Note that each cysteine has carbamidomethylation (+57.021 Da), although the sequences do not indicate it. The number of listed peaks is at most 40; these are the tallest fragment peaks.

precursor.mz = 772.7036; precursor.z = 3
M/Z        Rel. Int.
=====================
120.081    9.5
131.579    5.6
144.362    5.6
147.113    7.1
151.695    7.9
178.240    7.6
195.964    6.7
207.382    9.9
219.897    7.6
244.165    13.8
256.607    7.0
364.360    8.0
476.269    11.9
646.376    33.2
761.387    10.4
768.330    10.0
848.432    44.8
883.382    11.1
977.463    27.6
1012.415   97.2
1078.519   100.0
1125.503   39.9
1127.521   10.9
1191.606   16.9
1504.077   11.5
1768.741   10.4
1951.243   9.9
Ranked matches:
1. HQGM(ox)ANLDEIITESDGIMVAR 0.90
Molecular formula: C95H158N28O35S2; Precursor mass error: +0.2 ppm; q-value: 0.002; Protein match: Pyruvate kinase (LOC113500423, A0A7E5W8P4); Location: 279-299; Species: Trichoplusia ni; Neutral mass: 2315.089 Da; Residues whose order the peaks leave open: H1-D8, G16-I17, M18-R21
Peak annotations: y4 = 476.269, y6 = 646.376, y7 = 761.387, y8 = 848.432, y9 = 977.463, y10 = 1078.519, y11 = 1191.606, b8 = 883.382, b9 = 1012.415, b10 = 1125.503

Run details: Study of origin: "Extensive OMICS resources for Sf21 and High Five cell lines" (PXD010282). Species listed for the study: Spodoptera frugiperda and Trichoplusia ni. Recorded for this sample: strain: High Five; material: cells; extract: tryptic peptides, high pH reversed-phase prefractionated; method: MaxQuant Andromeda peak list, HCD FTMS. Peptides were produced with trypsin as the protease. Charge deconvolution was applied to those fragments whose charge was readable.